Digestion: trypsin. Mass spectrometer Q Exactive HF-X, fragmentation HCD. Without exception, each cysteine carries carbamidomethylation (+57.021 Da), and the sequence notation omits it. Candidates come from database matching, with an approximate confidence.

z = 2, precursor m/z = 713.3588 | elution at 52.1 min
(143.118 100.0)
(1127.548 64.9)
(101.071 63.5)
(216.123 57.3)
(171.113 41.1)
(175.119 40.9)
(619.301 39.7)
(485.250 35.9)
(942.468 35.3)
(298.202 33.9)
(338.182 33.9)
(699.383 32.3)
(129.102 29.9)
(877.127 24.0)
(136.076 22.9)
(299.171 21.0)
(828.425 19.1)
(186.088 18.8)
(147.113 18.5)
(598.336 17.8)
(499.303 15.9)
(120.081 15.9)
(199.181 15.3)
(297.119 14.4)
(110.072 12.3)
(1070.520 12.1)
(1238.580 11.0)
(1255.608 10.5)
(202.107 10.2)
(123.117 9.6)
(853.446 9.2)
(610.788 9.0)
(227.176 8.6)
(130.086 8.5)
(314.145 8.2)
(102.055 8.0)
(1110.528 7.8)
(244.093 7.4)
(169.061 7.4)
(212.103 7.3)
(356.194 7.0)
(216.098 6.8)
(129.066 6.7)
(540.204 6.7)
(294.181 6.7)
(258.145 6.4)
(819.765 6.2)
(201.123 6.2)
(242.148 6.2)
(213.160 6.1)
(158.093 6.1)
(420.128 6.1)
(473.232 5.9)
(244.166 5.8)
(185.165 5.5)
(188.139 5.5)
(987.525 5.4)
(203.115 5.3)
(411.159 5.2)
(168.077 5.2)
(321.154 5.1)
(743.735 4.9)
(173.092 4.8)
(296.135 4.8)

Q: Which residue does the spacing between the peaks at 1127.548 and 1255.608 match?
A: The interval measures 128.060 and matches glutamine (Q), residue mass 128.059.

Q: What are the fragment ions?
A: 175.119 -> y1; 338.182 -> y2; 485.250 -> y3; 598.336 -> y4; 699.383 -> y5; 828.425 -> y6; 942.468 -> y7; 1070.520 -> y8; 1127.548 -> y9; 1255.608 -> y10; 171.113 -> b2; 299.171 -> b3; 356.194 -> b4; 158.093 -> y1-NH3; 321.154 -> y2-NH3; 1110.528 -> y9-NH3; 1238.580 -> y10-NH3; 619.301 -> y10-H2O 2+; 143.118 -> a2; 186.088 -> internal QG; 216.098 -> internal NE-CO; 242.148 -> internal IQ; 244.093 -> internal NE; 314.145 -> internal QGQ; 101.071 -> imm(Q); 102.055 -> imm(E); 120.081 -> imm(F); 136.076 -> imm(Y)

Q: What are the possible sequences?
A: GIQGQNETLFYR
Est. probability: 0.99
Lower-ranked matches: none

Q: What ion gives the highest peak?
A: m/z 143.118 represents a2, namely the first 2 residues (GI), charge 1+, minus CO.

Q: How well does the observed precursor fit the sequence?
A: The m/z calculates to 713.3597, so the error is -1.2 ppm.

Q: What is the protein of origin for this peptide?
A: Malate dehydrogenase (Esi_0061_0051, D8LQY1), residues 157 to 168.